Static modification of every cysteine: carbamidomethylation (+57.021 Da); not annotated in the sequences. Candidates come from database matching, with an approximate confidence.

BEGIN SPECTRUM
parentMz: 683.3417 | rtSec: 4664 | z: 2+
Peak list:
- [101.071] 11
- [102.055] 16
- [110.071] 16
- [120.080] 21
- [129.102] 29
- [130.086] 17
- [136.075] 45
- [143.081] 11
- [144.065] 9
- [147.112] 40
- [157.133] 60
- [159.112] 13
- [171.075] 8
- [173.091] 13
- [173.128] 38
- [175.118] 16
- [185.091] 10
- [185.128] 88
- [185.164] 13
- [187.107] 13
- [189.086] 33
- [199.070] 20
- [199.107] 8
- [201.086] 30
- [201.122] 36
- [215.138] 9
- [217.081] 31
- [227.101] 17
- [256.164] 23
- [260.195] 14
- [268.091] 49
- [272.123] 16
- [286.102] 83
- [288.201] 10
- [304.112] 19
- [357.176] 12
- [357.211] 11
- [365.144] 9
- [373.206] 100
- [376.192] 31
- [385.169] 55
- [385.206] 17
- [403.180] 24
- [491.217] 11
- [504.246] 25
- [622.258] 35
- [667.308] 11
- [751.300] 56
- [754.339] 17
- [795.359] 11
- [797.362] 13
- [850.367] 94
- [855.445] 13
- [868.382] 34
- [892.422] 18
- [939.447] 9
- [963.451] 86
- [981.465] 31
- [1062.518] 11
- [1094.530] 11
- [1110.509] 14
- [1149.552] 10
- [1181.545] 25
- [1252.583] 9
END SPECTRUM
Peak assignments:
* 373.21 = y3
* 850.37 = y7-H2O
* 185.13 = b2
* 963.45 = y8-H2O
* 157.13 = a2
* 136.08 = imm(Y)
* 147.11 = y1
* 868.38 = y7
* 981.47 = y8
* 201.09 = int AE
* 129.10 = y1-H2O
* 1181.55 = y10
* 504.25 = y4
* 256.16 = b3
* 227.10 = int PE
* 130.09 = y1-NH3
* 754.34 = y6
* 385.21 = b4
* 102.06 = imm(E)
* 272.12 = int AAE
* 1110.51 = y9
* 173.09 = int AE-CO
* 357.18 = int ELN
* 667.31 = y5
* 143.08 = int AA
* 357.21 = a4
* 365.14 = int NSY
* 1252.58 = y11
* 199.11 = int PE-CO
Proposed peptide: LAAELNSYMPEK (confidence 99%)
Modified residues: none
Molecular formula: C60H96N14O20S
Mass error: +3.1 ppm
Explained intensity: 54%
Cleavages seen: 10 of 11
Source protein: Propionyl-CoA carboxylase alpha chain, mitochondrial (PCCA, A0A671W3Z5)
Protein positions: 629-640
Observed mass: 1364.669 Da
Residues whose order the peaks leave open: P10-E11

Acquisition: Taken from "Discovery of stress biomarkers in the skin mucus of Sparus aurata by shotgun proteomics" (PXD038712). The origin of the sample is Sparus aurata. Experimental condition: material: skin mucus; treatment: hypoxia. The peptides come from proteins digested with trypsin. MS instrument: Q Exactive.